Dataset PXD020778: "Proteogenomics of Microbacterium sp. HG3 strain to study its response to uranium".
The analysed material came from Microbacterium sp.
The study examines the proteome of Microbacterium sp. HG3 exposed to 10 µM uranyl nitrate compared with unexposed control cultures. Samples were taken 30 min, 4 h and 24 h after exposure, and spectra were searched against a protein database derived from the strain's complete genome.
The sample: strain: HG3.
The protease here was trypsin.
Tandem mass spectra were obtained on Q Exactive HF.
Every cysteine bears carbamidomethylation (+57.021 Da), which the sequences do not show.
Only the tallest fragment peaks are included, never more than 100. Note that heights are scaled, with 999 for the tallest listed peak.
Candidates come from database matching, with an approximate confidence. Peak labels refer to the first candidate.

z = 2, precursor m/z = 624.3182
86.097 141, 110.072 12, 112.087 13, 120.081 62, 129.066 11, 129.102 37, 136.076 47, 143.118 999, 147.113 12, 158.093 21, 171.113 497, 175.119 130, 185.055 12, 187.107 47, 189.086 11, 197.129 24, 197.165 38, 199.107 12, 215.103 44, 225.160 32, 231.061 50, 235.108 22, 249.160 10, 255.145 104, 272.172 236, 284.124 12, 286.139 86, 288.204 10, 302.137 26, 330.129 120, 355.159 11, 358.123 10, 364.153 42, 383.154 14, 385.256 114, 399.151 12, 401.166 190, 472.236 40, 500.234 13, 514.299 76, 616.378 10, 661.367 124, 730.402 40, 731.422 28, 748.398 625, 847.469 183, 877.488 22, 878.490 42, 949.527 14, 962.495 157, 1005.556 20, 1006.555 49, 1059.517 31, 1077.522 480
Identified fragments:
y1 +R 175.119
y2 +P 272.172
y3 +I 385.256
y4 +E 514.299
y5 +F 661.367
y6 +S 748.398
y7 +V 847.469
y8 +D 962.495
y9 +D 1077.522
b2 +AV 171.113
b3 +D 286.139
b4 +D 401.166
b5 +V 500.234
y1-NH3 158.093
y2-NH3 255.145
y9-H2O 1059.517
b4-H2O 383.154
a2 143.118
VS internal 187.107
VD internal 215.103
DD internal 231.061
SF internal 235.108
DVS-H2O internal 284.124
DVS internal 302.137
VDD internal 330.129
SFE internal 364.153
Imm-L/I 86.097
Imm-R-NH3 112.087
Imm-F 120.081
Best match: AVDDVSFEIPR - confident
Mods: none | Calculated monoisotopic mass: 1246.6194 Da | Observed mass: 1246.622 Da | Residues whose order the peaks leave open: A1-V2